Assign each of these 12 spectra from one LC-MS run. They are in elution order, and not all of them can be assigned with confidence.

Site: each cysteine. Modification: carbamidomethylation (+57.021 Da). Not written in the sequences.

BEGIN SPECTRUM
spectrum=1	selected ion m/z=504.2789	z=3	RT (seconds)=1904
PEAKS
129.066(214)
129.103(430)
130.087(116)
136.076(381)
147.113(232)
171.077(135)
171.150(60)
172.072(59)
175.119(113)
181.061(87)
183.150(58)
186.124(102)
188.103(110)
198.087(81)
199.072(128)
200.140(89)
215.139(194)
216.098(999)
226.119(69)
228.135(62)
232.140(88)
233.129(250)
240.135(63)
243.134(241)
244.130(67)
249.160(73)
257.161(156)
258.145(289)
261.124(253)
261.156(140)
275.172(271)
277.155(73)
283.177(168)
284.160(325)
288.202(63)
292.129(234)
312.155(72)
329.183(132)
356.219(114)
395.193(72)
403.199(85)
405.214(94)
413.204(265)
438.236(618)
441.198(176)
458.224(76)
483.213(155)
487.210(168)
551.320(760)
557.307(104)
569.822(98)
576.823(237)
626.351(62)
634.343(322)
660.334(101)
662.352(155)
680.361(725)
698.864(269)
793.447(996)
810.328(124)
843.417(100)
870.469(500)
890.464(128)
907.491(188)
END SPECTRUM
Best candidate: LEESRPQLPVEGR picked at isotope +1 (confidence 60%) or anything else (confidence 40%)
Neutral mass: 1509.815 Da (M+1 peak)
Fragment ions: 175.119 y1, 215.139 a2, 232.140 y2, 243.134 b2, 441.198 b4-H2O, 557.307 y5, 569.822 y10++, 634.343 y11++, 698.864 y12++

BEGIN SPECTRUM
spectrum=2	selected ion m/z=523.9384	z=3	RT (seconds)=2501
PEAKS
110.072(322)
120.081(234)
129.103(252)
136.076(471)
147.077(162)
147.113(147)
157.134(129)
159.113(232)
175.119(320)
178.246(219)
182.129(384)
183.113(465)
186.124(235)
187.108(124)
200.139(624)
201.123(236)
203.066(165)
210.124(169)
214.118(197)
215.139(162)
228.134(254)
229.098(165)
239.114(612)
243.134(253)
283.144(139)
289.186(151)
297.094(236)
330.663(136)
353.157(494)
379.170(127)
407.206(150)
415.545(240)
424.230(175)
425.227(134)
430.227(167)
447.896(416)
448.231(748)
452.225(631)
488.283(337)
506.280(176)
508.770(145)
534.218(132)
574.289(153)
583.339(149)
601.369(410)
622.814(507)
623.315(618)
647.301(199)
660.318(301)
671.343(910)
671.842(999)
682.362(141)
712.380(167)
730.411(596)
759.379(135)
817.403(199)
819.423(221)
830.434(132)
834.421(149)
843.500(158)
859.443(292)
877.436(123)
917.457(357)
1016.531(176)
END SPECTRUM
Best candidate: QVPPMVSAVHYQGR picked at isotope +1 (confidence 99%)
Neutral mass: 1568.793 Da (M+1 peak)
Fragment ions: 110.072 immonium H, 136.076 immonium Y, 175.119 y1, 200.139 a2, 210.124 b2-H2O, 228.134 b2, 330.663 y5++, 407.206 y7-NH3++, 415.545 y11+++, 447.896 y12+++, 448.231 y12+++ 13C, 508.770 y9++, 574.289 y10++, 622.814 y11++, 623.315 y11++ 13C, 660.318 y5, 671.343 y12++, 671.842 y12++ 13C, 759.379 y6, 830.434 y7, 917.457 y8, 1016.531 y9

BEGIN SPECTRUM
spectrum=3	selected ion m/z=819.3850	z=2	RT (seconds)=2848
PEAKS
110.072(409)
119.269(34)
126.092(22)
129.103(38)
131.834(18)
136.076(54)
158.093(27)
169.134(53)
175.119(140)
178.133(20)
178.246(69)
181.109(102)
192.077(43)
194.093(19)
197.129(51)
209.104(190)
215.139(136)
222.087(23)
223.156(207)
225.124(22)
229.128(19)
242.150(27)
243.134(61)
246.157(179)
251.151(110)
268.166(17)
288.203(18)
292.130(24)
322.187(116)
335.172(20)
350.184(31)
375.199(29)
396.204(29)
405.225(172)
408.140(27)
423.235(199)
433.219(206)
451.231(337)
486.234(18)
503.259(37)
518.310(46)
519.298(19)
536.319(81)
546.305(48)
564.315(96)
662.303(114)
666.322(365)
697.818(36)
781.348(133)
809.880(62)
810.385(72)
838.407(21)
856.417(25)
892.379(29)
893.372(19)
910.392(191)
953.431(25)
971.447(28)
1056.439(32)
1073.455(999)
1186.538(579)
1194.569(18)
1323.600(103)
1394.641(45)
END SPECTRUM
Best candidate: ELAHIYEDYQEAR picked at isotope +1 (confidence 99%)
Neutral mass: 1636.755 Da (M+1 peak)
Fragment ions: 110.072 immonium H, 136.076 immonium Y, 158.093 y1-NH3, 175.119 y1, 181.109 internal-AH-CO, 209.104 internal-AH, 215.139 a2, 223.156 internal-HI-CO, 225.124 b2-H2O, 229.128 y2-NH3, 243.134 b2, 246.157 y2, 251.151 internal-HI, 292.130 internal-YQ, 322.187 internal-LAH, 375.199 y3, 408.140 internal-YED, 423.235 a4, 433.219 b4-H2O, 451.231 b4, 503.259 y4, 536.319 a5, 546.305 b5-H2O, 564.315 b5, 662.303 y10++, 666.322 y5, 697.818 y11++, 781.348 y6, 809.880 prec-H2O++, 810.385 prec-H2O++ 13C, 838.407 b7-H2O, 856.417 b7, 892.379 y7-H2O, 893.372 y7-NH3, 910.392 y7, 953.431 b8-H2O, 971.447 b8, 1073.455 y8, 1186.538 y9, 1323.600 y10, 1394.641 y11

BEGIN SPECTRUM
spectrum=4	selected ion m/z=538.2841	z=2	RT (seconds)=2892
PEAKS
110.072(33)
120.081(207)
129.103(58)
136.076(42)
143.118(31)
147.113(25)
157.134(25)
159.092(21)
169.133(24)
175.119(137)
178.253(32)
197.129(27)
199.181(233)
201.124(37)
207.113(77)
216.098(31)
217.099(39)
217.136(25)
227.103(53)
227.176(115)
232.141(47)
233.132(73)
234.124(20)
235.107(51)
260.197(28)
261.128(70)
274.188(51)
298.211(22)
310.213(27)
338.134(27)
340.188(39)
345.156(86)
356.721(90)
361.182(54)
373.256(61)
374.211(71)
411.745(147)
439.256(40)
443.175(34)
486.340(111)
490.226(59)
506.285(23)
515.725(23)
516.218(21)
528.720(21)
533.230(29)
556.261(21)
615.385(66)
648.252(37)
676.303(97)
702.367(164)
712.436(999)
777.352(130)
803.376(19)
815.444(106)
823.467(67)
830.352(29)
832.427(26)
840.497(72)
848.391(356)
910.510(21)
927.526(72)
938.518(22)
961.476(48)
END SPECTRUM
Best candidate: LLATWEEGR picked at isotope +1 (confidence 99%)
Neutral mass: 1074.554 Da (M+1 peak)
Fragment ions: 159.092 immonium W, 175.119 y1, 199.181 a2, 227.176 b2, 232.141 y2, 298.211 b3, 361.182 y3, 490.226 y4, 676.303 y5, 777.352 y6, 848.391 y7, 961.476 y8

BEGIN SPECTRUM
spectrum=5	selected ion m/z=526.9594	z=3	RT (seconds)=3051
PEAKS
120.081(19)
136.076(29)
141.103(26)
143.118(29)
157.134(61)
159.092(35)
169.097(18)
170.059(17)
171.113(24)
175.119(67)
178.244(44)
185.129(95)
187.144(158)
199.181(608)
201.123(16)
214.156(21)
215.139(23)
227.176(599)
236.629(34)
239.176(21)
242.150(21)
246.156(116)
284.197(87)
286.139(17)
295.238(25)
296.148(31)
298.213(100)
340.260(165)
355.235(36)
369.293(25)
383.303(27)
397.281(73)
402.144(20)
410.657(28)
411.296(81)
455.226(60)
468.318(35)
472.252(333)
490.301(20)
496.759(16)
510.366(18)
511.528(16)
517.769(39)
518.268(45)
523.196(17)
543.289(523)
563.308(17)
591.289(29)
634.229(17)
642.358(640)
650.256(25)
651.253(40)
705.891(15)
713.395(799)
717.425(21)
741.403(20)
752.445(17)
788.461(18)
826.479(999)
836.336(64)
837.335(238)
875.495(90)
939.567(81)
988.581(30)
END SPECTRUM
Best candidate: PAVDAHISANLTTIR (confidence 80%) or anything else (confidence 20%)
Neutral mass: 1577.856 Da
Fragment ions: 141.103 a2, 169.097 b2, 175.119 y1, 296.148 b6++, 490.301 y4, 591.289 b6, 705.891 y13++, 717.425 y6, 741.403 y14++, 788.461 y7, 875.495 y8, 988.581 y9

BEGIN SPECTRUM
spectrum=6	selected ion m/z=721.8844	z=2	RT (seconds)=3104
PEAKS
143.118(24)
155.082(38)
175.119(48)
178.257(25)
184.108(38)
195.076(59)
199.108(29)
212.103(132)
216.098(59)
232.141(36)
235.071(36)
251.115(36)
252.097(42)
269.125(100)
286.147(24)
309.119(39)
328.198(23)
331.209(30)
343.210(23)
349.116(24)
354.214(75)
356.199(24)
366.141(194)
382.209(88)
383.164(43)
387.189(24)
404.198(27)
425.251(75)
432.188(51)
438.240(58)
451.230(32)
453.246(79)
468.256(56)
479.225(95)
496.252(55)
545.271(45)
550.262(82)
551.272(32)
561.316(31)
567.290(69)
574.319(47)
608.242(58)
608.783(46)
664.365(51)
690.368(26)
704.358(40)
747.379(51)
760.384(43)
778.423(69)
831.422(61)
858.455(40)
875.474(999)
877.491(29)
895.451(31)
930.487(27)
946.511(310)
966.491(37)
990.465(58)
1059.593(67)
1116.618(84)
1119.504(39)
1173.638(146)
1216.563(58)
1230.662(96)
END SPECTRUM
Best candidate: NPGGGLAPGGGYIVGR picked at isotope +1 (confidence 99%)
Neutral mass: 1441.754 Da (M+1 peak)
Fragment ions: 155.082 internal-PG, 175.119 y1, 184.108 a2, 195.076 b2-NH3, 212.103 b2, 232.141 y2, 251.115 b3-H2O, 252.097 b3-NH3, 269.125 b3, 309.119 b4-NH3, 331.209 y3, 366.141 b5-NH3, 382.209 internal-PGGGL, 383.164 b5, 432.188 internal-PGGGY, 438.240 y9++, 453.246 internal-PGGGLA, 468.256 a6, 479.225 b6-NH3, 496.252 b6, 545.271 internal-PGGGYI, 550.262 b7-NH3, 567.290 b7, 778.423 y8, 858.455 y9-NH3, 875.474 y9, 946.511 y10, 1059.593 y11, 1116.618 y12, 1173.638 y13, 1230.662 y14

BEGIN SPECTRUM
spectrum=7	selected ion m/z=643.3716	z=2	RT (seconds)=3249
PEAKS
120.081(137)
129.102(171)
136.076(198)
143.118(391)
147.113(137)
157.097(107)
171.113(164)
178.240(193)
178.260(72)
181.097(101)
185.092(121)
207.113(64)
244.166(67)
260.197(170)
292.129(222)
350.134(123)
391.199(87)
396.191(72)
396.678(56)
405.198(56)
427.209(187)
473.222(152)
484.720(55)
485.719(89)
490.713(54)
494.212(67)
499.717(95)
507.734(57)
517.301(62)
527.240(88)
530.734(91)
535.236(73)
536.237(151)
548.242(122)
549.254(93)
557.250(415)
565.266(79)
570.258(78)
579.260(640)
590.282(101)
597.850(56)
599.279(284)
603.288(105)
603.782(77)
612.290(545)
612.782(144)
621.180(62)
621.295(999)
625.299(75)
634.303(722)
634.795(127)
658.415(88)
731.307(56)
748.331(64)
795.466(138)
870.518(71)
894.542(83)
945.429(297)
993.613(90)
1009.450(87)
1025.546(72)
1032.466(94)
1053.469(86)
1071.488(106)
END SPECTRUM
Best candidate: YQVVHGIIDLK picked at isotope +1 (confidence 85%) or anything else (confidence 15%)
Neutral mass: 1284.729 Da (M+1 peak)
Fragment ions: 129.102 y1-H2O, 136.076 immonium Y, 147.113 y1, 260.197 y2, 292.129 b2, 391.199 b3, 658.415 y6, 795.466 y7, 894.542 y8, 993.613 y9, 1025.546 b9

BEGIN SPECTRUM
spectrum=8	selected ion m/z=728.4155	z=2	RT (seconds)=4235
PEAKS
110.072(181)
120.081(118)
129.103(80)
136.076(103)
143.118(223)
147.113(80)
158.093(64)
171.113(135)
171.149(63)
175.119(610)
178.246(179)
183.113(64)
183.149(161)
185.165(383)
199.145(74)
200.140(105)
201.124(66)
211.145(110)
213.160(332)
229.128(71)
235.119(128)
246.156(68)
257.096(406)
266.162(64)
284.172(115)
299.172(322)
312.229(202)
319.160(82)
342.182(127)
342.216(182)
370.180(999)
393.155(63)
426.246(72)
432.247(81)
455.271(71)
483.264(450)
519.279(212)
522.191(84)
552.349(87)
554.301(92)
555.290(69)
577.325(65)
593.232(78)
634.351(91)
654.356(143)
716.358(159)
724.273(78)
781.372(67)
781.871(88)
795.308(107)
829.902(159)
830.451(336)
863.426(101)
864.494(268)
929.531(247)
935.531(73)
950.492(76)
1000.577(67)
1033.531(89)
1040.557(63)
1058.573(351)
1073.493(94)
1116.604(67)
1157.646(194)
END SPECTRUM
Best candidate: GIQVEVTPISLGDK (confidence 90%)
Neutral mass: 1454.816 Da
Fragment ions: 129.103 y1-H2O, 143.118 a2, 147.113 y1, 171.113 b2, 299.172 b3, 319.160 y3, 432.247 y4, 519.279 y5, 634.351 y12-H2O++, 929.531 y9, 1040.557 y10-H2O, 1058.573 y10, 1157.646 y11

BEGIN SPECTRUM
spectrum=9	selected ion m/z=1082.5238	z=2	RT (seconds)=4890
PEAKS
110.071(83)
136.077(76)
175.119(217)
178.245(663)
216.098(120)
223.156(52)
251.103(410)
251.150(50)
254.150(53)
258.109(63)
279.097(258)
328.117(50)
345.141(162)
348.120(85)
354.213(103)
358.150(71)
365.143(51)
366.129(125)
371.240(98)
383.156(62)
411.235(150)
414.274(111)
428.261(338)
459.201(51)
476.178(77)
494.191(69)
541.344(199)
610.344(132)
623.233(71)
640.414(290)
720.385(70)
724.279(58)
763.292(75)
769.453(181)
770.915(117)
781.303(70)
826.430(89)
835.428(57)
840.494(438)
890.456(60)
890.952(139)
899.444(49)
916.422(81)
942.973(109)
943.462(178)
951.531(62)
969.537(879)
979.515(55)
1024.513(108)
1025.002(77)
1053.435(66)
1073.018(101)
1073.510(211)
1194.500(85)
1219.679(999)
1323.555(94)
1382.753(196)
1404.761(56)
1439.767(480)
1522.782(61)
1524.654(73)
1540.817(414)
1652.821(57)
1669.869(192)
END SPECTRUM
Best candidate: DYSQETGYHIEAEVLGPVR picked at isotope +1 (confidence 99%)
Neutral mass: 2163.033 Da (M+1 peak)
Fragment ions: 110.071 immonium H, 136.077 immonium Y, 175.119 y1, 216.098 internal-SQ, 223.156 internal-HI-CO, 251.103 a2, 251.150 internal-HI, 254.150 internal-GPV, 258.109 internal-QE, 279.097 b2, 345.141 internal-SQE, 348.120 b3-H2O, 354.213 y3-NH3, 358.150 internal-GYH, 366.129 b3, 371.240 y3, 411.235 y4-NH3, 428.261 y4, 459.201 internal-TGYH, 476.178 b4-H2O, 494.191 b4, 541.344 y5, 610.344 y11++, 623.233 b5, 640.414 y6, 720.385 y13++, 724.279 b6, 763.292 b7-H2O, 769.453 y7, 770.915 y14++, 781.303 b7, 826.430 y15-H2O++, 835.428 y15++, 840.494 y8, 890.456 y16-H2O++, 890.952 y16-NH3++, 899.444 y16++, 942.973 y17++, 951.531 y9-H2O, 969.537 y9, 1024.513 y18++, 1073.018 prec-H2O++, 1073.510 prec-NH3++, 1194.500 b10, 1219.679 y11, 1323.555 b11, 1382.753 y12, 1439.767 y13, 1522.782 y14-H2O, 1540.817 y14, 1652.821 y15-NH3, 1669.869 y15

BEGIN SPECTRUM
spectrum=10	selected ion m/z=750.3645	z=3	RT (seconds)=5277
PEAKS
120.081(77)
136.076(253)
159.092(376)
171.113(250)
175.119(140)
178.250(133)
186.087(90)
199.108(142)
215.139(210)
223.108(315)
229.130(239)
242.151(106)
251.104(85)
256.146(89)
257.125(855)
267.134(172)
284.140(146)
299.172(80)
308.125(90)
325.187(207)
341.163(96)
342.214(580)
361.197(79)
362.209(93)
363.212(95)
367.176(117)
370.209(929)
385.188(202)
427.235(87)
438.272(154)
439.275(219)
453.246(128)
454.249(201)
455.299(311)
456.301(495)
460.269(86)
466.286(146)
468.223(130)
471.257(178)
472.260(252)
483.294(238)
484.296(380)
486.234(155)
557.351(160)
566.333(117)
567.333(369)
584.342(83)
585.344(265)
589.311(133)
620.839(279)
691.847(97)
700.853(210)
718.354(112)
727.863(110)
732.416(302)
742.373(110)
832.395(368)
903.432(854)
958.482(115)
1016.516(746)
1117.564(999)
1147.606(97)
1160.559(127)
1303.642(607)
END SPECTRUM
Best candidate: SYGYVYVASVAMGASHSQLMK (confidence 30%) or anything else (confidence 70%)
Neutral mass: 2248.072 Da
Fragment ions: 136.076 immonium Y, 223.108 a2, 251.104 b2, 308.125 b3, 589.311 y5-NH3, 700.853 y14-NH3++, 832.395 b7, 903.432 b8, 958.482 y9, 1160.559 b11

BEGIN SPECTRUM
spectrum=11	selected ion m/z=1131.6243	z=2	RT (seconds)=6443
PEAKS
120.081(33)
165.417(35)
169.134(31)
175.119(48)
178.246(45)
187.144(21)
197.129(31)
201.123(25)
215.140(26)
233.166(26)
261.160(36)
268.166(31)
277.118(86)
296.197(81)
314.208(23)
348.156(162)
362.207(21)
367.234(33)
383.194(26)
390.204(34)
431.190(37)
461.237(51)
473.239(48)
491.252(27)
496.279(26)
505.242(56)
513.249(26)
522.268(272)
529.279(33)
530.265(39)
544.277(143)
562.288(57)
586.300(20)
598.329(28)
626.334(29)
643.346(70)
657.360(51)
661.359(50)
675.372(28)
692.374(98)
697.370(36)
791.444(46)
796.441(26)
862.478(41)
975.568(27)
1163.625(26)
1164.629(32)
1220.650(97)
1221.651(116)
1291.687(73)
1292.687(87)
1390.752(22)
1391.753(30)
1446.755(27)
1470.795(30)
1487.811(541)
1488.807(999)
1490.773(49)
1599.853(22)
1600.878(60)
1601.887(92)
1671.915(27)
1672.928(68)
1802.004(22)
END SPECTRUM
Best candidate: VTIFEALPVAGGMLAVGIPSYR picked at isotope +1 (confidence 99%)
Neutral mass: 2261.234 Da (M+1 peak)
Fragment ions: 120.081 immonium F, 175.119 y1, 201.123 b2, 268.166 internal-PVA, 296.197 b3-H2O, 314.208 b3, 348.156 internal-FEA, 362.207 internal-TIF, 367.234 internal-VGIP, 390.204 internal-IFE, 461.237 internal-IFEA, 491.252 internal-TIFE, 505.242 y4-NH3, 513.249 internal-PVAGGM, 522.268 y4, 643.346 b6-H2O, 661.359 b6, 692.374 y6, 791.444 y7, 862.478 y8, 975.568 y9, 1163.625 y11, 1164.629 y11 13C, 1220.650 y12, 1221.651 y12 13C, 1291.687 y13, 1292.687 y13 13C, 1390.752 y14, 1391.753 y14 13C, 1470.795 b15, 1487.811 y15, 1488.807 y15 13C, 1600.878 y16, 1601.887 y16 13C, 1671.915 y17, 1672.928 y17 13C

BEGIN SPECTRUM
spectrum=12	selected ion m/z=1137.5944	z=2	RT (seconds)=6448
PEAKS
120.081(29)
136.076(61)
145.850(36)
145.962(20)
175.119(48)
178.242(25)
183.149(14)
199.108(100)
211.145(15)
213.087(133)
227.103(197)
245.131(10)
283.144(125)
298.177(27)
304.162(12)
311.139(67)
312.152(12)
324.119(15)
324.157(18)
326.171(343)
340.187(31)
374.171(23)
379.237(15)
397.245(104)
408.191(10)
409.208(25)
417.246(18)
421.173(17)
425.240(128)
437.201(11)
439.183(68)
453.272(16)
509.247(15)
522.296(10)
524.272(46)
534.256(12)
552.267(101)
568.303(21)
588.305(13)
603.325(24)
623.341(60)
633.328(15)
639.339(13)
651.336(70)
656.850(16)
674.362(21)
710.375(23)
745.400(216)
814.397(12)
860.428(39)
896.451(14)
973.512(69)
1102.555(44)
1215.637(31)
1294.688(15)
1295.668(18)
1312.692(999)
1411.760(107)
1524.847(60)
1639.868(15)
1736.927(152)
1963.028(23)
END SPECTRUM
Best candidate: YFPEPDLVPLEIDAAWIER picked at isotope +1 (confidence 90%)
Neutral mass: 2273.174 Da (M+1 peak)
Fragment ions: 120.081 immonium F, 136.076 immonium Y, 175.119 y1, 183.149 internal-PL-CO, 199.108 internal-PE-CO, 211.145 internal-PL, 213.087 internal-PD, 227.103 internal-PE, 245.131 internal-FP, 283.144 a2, 304.162 y2, 311.139 b2, 324.157 internal-PEP, 326.171 internal-PDL, 340.187 internal-PLE, 374.171 internal-FPE, 408.191 b3, 417.246 y3, 425.240 internal-PDLV, 439.183 internal-PEPD, 453.272 internal-PLEI, 522.296 internal-PDLVP, 552.267 internal-PEPDL, 603.325 y4, 639.339 internal-PLEIDA, 651.336 internal-PEPDLV, 656.850 y11++, 674.362 y5, 745.400 y6, 860.428 y7, 973.512 y8, 1102.555 y9, 1215.637 y10, 1294.688 y11-H2O, 1295.668 y11-NH3, 1312.692 y11, 1411.760 y12, 1524.847 y13, 1639.868 y14, 1736.927 y15, 1963.028 y17

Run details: Derived from Moorella thermoacetica ATCC 39073. The sample: strain: ATCC 39073. Cleaved with trypsin. Instrument = Orbitrap Fusion Lumos; fragmentation = HCD.